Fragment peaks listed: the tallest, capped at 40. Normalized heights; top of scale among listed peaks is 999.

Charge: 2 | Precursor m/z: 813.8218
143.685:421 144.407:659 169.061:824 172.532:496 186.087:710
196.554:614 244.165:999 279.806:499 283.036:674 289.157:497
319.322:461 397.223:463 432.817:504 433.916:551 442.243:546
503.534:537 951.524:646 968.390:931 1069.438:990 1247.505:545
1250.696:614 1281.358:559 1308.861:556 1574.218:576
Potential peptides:
1. NADPC(cam)TSSGC(cam)M(ox)WPK | 90%
Elemental formula: C65H99N19O24S3 | Mass error: +1.1 ppm | Explained intensity: 30% | Bond coverage: 4 of 13 | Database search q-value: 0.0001 | Protein: Metalloendopeptidase (LOC115586111, A0A671X9Q6) | Location: 59-72 | Organism: Sparus aurata | Neutral mass: 1625.629 Da | Residues whose order the peaks leave open: N1-A2, D3-C5, S7-W12, P13-K14
Fragment assignments: y2 at 244.165, y8 at 968.390, y9 at 1069.438, b2 at 186.087, b2-NH3 at 169.061

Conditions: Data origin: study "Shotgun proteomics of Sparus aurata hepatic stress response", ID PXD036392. The sample originates from Sparus aurata. Experimental condition: material: liver; trial: net handling; time: 45 days. Protein cleavage by trypsin. Run on Q Exactive.